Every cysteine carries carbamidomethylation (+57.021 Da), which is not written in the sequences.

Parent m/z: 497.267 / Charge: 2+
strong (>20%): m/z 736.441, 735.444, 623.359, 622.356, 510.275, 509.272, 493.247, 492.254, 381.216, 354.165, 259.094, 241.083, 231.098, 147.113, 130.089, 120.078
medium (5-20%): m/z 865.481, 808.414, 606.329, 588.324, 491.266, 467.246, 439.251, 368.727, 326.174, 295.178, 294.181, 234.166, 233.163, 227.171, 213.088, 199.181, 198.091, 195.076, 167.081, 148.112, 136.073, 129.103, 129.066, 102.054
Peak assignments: 147.113 is y1 +K; 294.181 is y2 +F; 381.216 is y3 +S; 509.272 is y4 +Q; 622.356 is y5 +L; 735.444 is y6 +L; 259.094 is b2 +EE; 129.103 is y1-H2O; 491.266 is y4-H2O; 492.254 is y4-NH3; 241.083 is b2-H2O; 354.165 is b3-H2O; 467.246 is b4-H2O; 102.054 is a1; 231.098 is a2; 120.078 is imm(F)
Proposed sequence: EELLQSFK
Conf.: very high, 99%
Mods: none
Molecular formula: C45H72N10O15
Matched intensity: 50%
Bonds covered: 6 of 7
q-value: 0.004
Neutral mass: 992.519 Da
Order taken from the database: none

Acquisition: Origin (species): Cicer arietinum. The enzyme used for digestion was trypsin. Data were collected on TripleTOF 6600.